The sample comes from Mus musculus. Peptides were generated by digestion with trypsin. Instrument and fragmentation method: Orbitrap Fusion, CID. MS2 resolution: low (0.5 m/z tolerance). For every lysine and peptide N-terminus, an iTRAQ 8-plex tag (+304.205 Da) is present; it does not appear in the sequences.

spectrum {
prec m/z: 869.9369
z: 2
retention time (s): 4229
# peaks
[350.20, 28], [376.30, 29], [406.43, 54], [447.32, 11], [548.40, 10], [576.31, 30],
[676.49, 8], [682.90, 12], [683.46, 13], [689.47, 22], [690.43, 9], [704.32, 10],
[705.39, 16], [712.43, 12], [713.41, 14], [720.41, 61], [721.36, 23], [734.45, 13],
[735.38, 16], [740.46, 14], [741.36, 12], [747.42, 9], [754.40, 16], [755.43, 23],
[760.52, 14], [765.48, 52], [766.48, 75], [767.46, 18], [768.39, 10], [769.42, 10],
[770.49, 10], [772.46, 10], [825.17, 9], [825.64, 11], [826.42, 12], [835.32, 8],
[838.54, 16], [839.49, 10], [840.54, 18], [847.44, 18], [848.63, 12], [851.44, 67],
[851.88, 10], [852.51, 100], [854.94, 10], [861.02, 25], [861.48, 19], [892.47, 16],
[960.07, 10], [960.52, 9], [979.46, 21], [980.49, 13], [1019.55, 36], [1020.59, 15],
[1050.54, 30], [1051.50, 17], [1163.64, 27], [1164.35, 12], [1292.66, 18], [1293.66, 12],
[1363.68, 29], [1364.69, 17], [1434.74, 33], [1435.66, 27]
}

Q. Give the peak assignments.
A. 720.41 = y7, 835.32 = y8 +D, 892.47 = y9 +G, 979.46 = y10 +S, 1050.54 = y11 +A, 1163.64 = y12 +L, 1292.66 = y13 +E, 1363.68 = y14 +A, 376.30 = b1 +A, 447.32 = b2 +A, 576.31 = b3 +E, 689.47 = b4 +L, 760.52 = b5 +A, 847.44 = b6 +S, 1019.55 = b8 +GD, 548.40 = a3, 861.02 = parent-H2O++, 690.43 = b4 isotope, 721.36 = y7 isotope, 848.63 = b6 isotope, 980.49 = y10 isotope, 1020.59 = b8 isotope, 1051.50 = y11 isotope, 1293.66 = y13 isotope, 1364.69 = y14 isotope

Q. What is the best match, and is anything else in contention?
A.
- AAELASGDSANVSSR, almost certain

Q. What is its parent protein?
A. Phosphatidylinositol 4,5-bisphosphate 3-kinase catalytic subunit beta isoform (Pik3cb, Q8BTI9), residues 509 to 523.

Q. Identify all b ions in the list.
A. b1, b2, b3, b4, b5, b6 and b8.

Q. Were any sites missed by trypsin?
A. None.